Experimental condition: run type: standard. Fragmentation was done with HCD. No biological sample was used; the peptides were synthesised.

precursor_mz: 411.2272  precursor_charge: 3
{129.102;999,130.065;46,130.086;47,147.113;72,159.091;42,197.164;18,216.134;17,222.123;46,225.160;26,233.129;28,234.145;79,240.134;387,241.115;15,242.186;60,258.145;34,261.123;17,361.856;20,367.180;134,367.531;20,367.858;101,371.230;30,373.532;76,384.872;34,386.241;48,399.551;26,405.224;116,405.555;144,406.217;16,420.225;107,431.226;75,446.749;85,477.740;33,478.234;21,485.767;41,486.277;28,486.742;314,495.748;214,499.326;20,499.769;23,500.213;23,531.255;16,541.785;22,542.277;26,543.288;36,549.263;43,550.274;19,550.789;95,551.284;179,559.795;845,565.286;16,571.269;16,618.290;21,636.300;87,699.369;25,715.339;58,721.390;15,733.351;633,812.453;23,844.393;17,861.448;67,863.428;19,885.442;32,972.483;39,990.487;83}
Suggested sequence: LKEKPSEWSK
Match confidence: high
Precursor mass error: -0.9 ppm | Order not fixed by the main ion series: none
Fragment assignments:
ion	m/z
y1-H2O	129.102
y9^2+	559.795
y6	733.351
KE-H2O internal	240.134
y8-H2O^2+	486.742
y8^2+	495.748
y9-NH3^2+	551.284
precursor-NH3^3+	405.555
y6^2+	367.180
precursor-H2O^3+	405.224
y3	420.225
y9-H2O^2+	550.789
y5	636.300
y8	990.487
y2	234.145
y9^3+	373.532
y7^2+	431.226
y1	147.113
y7	861.448
b2	242.186
y6-H2O	715.339
KEK internal	386.241
y1-NH3	130.086
y4	549.263
imm. W	159.091
y8-H2O	972.483
b9^2+	543.288
KE internal	258.145
b3	371.230
b2-NH3	225.160
b8^2+	499.769
b7	812.453
PSEW internal	500.213
y5-H2O	618.290
b4	499.326
y2-H2O	216.134
y4-H2O	531.255